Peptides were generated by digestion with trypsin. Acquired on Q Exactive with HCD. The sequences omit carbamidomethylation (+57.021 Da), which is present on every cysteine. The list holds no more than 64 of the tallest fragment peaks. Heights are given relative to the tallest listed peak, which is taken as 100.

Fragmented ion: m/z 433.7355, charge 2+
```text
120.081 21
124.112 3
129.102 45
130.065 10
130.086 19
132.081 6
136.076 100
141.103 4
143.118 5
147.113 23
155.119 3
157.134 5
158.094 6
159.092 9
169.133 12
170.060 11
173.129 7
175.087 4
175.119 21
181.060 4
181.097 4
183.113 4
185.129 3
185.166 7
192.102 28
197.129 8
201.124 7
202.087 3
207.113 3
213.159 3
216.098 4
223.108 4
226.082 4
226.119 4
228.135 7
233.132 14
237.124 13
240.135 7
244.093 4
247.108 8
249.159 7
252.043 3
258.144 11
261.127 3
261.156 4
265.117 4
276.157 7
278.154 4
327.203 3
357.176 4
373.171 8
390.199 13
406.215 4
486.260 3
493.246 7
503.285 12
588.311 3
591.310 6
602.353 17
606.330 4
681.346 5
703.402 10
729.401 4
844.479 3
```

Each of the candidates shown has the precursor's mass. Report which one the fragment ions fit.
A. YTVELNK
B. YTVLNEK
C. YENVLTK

The answer is B, YTVLNEK. Matched b and y fragment ions: 6 for A, 8 for B and 2 for C.

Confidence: 99%
Fragment matches:
147.113: y_1
276.157: y_2
390.199: y_3
503.285: y_4
602.353: y_5
703.402: y_6
265.117: b_2
591.310: b_5
129.102: y_1-H2O
130.086: y_1-NH3
258.144: y_2-H2O
373.171: y_3-NH3
486.260: y_4-NH3
247.108: b_2-H2O
237.124: a_2
173.129: internal-TV-CO
183.113: internal-TV-H2O
185.166: internal-VL-CO
201.124: internal-TV
213.159: internal-VL
216.098: internal-NE-CO
226.082: internal-NE-H2O
228.135: internal-LN
244.093: internal-NE
327.203: internal-VLN
357.176: internal-LNE
136.076: imm. Y